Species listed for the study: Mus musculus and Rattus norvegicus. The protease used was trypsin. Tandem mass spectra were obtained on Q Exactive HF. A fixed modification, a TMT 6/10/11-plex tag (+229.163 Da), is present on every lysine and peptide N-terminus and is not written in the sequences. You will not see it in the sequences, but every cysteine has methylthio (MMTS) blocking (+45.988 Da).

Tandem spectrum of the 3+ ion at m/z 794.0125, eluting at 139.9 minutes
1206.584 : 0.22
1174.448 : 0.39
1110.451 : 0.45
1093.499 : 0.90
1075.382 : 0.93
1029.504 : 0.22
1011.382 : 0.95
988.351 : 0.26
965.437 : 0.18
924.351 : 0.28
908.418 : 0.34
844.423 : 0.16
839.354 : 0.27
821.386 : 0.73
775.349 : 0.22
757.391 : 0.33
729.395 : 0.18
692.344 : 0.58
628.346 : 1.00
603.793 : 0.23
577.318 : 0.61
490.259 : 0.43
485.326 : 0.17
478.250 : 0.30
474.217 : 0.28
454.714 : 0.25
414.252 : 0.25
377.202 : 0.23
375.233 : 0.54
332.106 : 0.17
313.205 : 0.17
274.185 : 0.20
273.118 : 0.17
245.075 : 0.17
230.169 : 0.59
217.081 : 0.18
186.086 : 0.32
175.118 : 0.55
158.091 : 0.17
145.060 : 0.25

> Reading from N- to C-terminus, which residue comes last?
Residue: arginine (R).

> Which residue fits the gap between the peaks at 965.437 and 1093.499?
Gap: 128.062 | Match: glutamine (Q) | Residue mass: 128.059

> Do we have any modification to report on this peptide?
Yes, oxidation on M1 and oxidation on M14.

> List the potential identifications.
M(ox)TVDESGQLVSCSM(ox)DDTVR (high, 99%)

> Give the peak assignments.
- internal SG, 145.060
- y1-NH3, 158.091
- y1, 175.118
- internal GQ, 186.086
- internal ES, 217.081
- whole tag, 230.169
- internal DE, 245.075
- internal SGQ, 273.118
- y2, 274.185
- internal DES, 332.106
- y3, 375.233
- b1, 377.202
- b2-CH4SO, 414.252
- b2, 478.250
- y4, 490.259
- b3, 577.318
- b4-CH4SO, 628.346
- b4, 692.344
- b5-CH4SO, 757.391
- y7-CH4SO, 775.349
- b5, 821.386
- y7, 839.354
- b6-CH4SO, 844.423
- b6, 908.418
- y8-CH4SO, 924.351
- b7, 965.437
- y8, 988.351
- y9-CH4SO, 1011.382
- b8-CH4SO, 1029.504
- y9, 1075.382
- b8, 1093.499
- y10-CH4SO, 1110.451
- y10, 1174.448
- b9, 1206.584

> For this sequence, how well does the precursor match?
Theory gives m/z 794.0161; the error is then -4.6 ppm.

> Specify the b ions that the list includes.
b1, b2, b3, b4, b5, b6, b7, b8 and b9.